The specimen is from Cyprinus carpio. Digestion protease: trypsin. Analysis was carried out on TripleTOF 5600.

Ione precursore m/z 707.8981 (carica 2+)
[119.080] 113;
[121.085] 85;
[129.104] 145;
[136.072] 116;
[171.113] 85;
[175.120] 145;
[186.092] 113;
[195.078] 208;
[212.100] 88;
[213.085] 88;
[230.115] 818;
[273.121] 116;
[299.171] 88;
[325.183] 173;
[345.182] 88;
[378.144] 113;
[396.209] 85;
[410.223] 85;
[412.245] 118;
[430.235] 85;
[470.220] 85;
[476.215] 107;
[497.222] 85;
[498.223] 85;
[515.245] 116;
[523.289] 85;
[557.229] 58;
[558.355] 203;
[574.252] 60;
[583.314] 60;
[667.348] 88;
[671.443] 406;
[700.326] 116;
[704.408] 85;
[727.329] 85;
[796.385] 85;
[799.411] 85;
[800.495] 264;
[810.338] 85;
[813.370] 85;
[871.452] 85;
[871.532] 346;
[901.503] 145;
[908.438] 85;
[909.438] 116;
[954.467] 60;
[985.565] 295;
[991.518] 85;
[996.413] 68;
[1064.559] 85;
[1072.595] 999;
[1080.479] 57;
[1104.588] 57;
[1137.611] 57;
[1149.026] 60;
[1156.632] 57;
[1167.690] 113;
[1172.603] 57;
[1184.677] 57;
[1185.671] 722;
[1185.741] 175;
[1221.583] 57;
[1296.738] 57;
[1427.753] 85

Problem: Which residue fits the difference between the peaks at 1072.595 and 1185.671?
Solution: The residue mass of leucine or isoleucine (L/I) is 113.084, which matches the gap of 113.076.

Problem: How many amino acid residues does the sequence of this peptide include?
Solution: It has 13 residues.

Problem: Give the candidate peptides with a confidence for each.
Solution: TQLSNAELGQLIK
Estimated confidence: near certain, 99%
Lower-ranked matches: nothing close

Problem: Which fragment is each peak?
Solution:
171.113	LG internal
212.100	b2-H2O
213.085	b2-NH3
230.115	b2
273.121	SNA internal
299.171	LGQ internal
325.183	b3-H2O
430.235	b4
558.355	y5
671.443	y6
727.329	b7-NH3
800.495	y7
871.532	y8
985.565	y9
1072.595	y10
1137.611	b11-H2O
1167.690	y11-H2O
1185.671	y11
1296.738	y12-NH3

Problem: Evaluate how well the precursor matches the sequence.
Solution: Theory gives m/z 707.8986; the error is then -0.8 ppm.

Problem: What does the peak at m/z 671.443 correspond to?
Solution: m/z: 671.443 | Ion: y6 | Description: the last 6 residues (LGQLIK), charge 1+